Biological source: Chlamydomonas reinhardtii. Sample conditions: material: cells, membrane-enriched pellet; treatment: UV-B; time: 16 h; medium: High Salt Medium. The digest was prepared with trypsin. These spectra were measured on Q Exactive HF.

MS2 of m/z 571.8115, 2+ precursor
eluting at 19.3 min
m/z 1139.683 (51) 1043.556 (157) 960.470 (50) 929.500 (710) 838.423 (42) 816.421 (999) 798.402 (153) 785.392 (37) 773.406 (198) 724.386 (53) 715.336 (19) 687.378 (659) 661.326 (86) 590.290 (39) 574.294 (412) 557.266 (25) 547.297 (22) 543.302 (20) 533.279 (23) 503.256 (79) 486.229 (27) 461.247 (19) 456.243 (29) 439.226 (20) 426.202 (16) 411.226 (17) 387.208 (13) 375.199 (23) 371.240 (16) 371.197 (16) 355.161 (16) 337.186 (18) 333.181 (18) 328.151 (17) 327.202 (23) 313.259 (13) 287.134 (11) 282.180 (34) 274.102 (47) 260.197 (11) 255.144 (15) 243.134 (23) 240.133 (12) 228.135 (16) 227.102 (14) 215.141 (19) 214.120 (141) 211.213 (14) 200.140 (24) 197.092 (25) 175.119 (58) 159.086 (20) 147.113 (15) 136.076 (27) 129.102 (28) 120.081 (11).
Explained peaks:
- y1, 175.119
- y3, 375.199
- y4, 503.256
- y5, 574.294
- y6, 687.378
- y7, 816.421
- y8, 929.500
- y9, 1043.556
- b2, 214.120
- b3, 327.202
- b4, 456.243
- y2-NH3, 287.134
- y4-NH3, 486.229
- y5-NH3, 557.266
- y7-H2O, 798.402
- b2-NH3, 197.092
- int. NI-CO, 200.140
- int. NI, 228.135
- int. IE, 243.134
Best match: VNIEIAQAER
Confidence: 99%
Other candidates: none found
PTMs: none; Share of listed intensity explained: 76%; Bonds covered: 8 of 9; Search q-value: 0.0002; Protein: Clp R domain-containing protein (CHLRE_02g090850v5, A0A2K3E193); Protein's organism: Chlamydomonas reinhardtii; Neutral mass: 1141.608 Da; Residues the ladder does not order: A8-E9